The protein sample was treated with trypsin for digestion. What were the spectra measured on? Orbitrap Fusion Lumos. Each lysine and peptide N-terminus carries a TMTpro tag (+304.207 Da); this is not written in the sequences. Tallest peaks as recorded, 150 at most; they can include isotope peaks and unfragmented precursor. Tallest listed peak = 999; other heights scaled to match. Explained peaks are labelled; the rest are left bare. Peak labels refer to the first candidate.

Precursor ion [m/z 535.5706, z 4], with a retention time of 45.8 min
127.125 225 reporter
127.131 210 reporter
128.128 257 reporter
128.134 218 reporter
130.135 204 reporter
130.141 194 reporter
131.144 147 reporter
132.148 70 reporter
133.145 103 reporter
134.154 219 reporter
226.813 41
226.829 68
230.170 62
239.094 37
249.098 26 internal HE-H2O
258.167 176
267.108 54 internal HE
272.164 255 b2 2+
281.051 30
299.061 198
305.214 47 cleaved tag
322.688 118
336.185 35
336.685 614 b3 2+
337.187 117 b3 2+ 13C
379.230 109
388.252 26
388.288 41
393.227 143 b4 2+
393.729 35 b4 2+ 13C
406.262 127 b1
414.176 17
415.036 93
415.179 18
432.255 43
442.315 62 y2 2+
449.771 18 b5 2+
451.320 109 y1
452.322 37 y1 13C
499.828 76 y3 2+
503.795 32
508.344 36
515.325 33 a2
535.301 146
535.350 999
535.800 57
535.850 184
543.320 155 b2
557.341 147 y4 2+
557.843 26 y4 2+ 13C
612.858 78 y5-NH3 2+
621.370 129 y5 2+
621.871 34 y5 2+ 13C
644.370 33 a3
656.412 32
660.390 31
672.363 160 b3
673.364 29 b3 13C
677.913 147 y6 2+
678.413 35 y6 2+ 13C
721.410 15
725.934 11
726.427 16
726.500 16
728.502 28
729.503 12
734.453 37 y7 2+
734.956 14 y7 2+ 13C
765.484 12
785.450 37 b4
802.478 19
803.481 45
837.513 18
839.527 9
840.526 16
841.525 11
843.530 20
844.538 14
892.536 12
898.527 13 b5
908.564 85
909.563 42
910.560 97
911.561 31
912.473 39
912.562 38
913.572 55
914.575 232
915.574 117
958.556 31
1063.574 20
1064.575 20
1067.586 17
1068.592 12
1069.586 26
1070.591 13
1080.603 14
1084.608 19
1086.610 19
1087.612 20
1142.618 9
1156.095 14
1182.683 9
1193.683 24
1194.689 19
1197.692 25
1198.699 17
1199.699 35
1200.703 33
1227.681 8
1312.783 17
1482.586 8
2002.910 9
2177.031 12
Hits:
1. THEILQDDKK (99%)
Molecular formula: C76[13C]21H162N18[15N]6O28 | Calculated mass: 2138.2517 Da | Cleavages seen: 9 of 9 | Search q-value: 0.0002 | Stretches of unproven order: none